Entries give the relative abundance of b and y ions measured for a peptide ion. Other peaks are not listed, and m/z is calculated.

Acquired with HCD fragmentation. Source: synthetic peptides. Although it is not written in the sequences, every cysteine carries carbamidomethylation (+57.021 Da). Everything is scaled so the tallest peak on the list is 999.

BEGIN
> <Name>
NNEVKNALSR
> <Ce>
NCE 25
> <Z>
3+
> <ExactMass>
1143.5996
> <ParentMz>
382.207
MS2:
> 175.119 [120] y1
> 188.121 [50] y3++
> 223.640 [40] y4++
> 229.093 [120] b2
> 262.151 [999] y2
> 280.661 [10] y5++
> 344.709 [270] y6++
> 358.136 [100] b3
> 375.235 [519] y3
> 394.243 [350] y7++
> 446.272 [250] y4
> 457.204 [20] b4
> 458.764 [160] y8++
> 515.786 [280] y9++
> 560.315 [430] y5
> 688.410 [120] y6
> 699.342 [10] b6
> 770.379 [20] b7
> 787.478 [30] y7
END

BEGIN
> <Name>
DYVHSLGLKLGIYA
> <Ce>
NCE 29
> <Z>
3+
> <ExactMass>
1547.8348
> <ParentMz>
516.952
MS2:
> 253.118 [869] y2
> 279.098 [190] b2
> 358.174 [30] b6++
> 378.166 [50] b3
> 515.225 [200] b4
> 536.308 [50] y5
> 563.816 [190] b10++
> 586.345 [120] y11++
> 592.327 [609] b11++
> 602.257 [190] b5
> 635.880 [380] y12++
> 648.869 [569] b12++
> 664.403 [110] y6
> 715.341 [160] b6
> 717.411 [90] y13++
> 730.401 [230] b13++
> 772.362 [420] b7
> 834.508 [110] y8
> 885.446 [999] b8
> 1013.541 [80] b9
> 1034.625 [70] y10
> 1183.647 [60] b11
END

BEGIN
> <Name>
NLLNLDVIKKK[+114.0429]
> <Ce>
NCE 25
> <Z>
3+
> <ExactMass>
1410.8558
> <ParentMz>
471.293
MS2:
> 228.134 [140] b2
> 341.218 [40] b3
> 365.253 [20] y5++
> 389.251 [20] y2
> 422.766 [20] y6++
> 479.308 [60] y7++
> 517.346 [30] y3
> 536.330 [320] y8++
> 592.872 [999] y9++
> 630.430 [30] y4
> 649.414 [70] y10++
> 729.498 [20] y5
> 844.525 [40] y6
> 957.609 [20] y7
END

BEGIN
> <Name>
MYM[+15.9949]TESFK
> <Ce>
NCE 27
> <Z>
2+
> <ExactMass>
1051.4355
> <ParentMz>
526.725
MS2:
> 147.113 [70] y1
> 294.181 [40] y2
> 295.111 [240] b2
> 379.673 [30] y6++
> 381.213 [120] y3
> 442.146 [90] b3
> 461.205 [350] y7++
> 510.256 [70] y4
> 611.304 [410] y5
> 758.339 [999] y6
> 921.402 [639] y7
END

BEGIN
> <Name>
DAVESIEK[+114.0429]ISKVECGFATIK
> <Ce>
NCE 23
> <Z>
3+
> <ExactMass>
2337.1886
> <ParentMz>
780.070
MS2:
> 147.113 [60] y1
> 187.071 [290] b2
> 260.197 [40] y2
> 286.140 [350] b3
> 361.245 [20] y3
> 415.182 [160] b4
> 432.282 [30] y4
> 502.214 [70] b5
> 576.808 [110] y10++
> 615.298 [40] b6
> 620.324 [150] y11++
> 636.372 [70] y6
> 657.849 [160] b11++
> 676.866 [80] y12++
> 707.383 [220] b12++
> 744.341 [60] b7
> 771.904 [250] b13++
> 796.402 [180] y7
> 797.935 [140] y13++
> 851.919 [30] b14++
> 862.456 [350] y14++
> 918.998 [210] y15++
> 925.445 [290] y8
> 962.514 [749] y16++
> 986.479 [40] b8
> 1024.513 [290] y9
> 1027.035 [999] y17++
> 1076.570 [160] y18++
> 1099.563 [110] b9
> 1186.595 [100] b10
END

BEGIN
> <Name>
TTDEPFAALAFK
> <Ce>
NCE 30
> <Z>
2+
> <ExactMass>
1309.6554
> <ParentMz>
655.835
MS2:
> 147.113 [60] y1
> 203.103 [410] b2
> 294.181 [120] y2
> 318.130 [320] b3
> 365.218 [150] y3
> 384.226 [20] y7++
> 432.753 [280] y8++
> 447.172 [140] b4
> 478.302 [110] y4
> 549.340 [130] y5
> 605.311 [20] y11++
> 620.377 [130] y6
> 767.445 [140] y7
> 864.498 [999] y8
> 993.540 [140] y9
> 1108.567 [380] y10
> 1209.615 [20] y11
END

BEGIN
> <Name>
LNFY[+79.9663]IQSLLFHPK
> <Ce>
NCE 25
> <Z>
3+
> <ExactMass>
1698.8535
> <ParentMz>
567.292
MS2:
> 228.134 [220] b2
> 244.166 [350] y2
> 381.224 [110] y3
> 528.293 [549] y4
> 618.232 [410] b4
> 641.377 [999] y5
> 663.336 [80] y10++
> 731.316 [320] b5
> 736.871 [769] y11++
> 754.461 [270] y6
> 793.892 [490] y12++
> 841.493 [649] y7
> 859.375 [90] b6
> 946.407 [210] b7
END